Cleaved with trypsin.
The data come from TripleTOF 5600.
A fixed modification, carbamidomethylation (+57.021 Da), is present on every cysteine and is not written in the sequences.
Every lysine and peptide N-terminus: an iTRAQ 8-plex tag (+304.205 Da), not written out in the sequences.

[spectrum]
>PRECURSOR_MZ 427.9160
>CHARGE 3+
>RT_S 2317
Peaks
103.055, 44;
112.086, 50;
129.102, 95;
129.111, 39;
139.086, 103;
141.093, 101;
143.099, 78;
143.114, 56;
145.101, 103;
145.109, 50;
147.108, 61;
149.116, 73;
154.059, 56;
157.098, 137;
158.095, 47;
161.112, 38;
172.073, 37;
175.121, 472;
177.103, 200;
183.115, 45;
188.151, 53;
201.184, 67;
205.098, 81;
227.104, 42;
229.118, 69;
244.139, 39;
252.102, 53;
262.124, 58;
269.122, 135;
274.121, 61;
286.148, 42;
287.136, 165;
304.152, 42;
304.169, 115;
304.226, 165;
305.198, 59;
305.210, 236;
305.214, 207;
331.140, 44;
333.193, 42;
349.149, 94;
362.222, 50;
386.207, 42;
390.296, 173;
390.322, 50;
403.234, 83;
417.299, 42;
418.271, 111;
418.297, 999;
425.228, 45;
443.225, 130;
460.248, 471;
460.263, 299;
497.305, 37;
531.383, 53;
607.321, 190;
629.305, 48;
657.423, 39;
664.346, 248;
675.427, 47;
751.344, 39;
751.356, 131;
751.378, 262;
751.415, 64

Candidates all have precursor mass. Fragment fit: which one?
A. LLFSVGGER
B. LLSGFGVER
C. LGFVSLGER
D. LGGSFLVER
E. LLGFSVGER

Option: B; peptide: LLSGFGVER. Matched b and y ion counts: 4 for A, 10 for B, 2 for C, 3 for D and 5 for E.

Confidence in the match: near certain
Fragment ions:
- 418.30: b(1)
- 175.12: y(1)
- 460.25: y(4)
- 751.38: y(7)
- 664.35: y(6)
- 305.21: tag ion
- 177.10: GF-28 internal
- 607.32: y(5)
- 390.30: a(1)
- 287.14: y(2)-17
- 157.10: GV internal
- 443.23: y(4)-17
- 304.17: y(5)(2+)
- 129.10: GV-28 internal
- 403.23: y(3)
- 205.10: GF internal
- 229.12: VE internal
- 531.38: b(2)
- 112.09: R-17 immonium
- 158.10: y(1)-17
- 675.43: b(4)
- 286.15: y(2)-18
- 386.21: y(3)-17
- 657.42: b(4)-18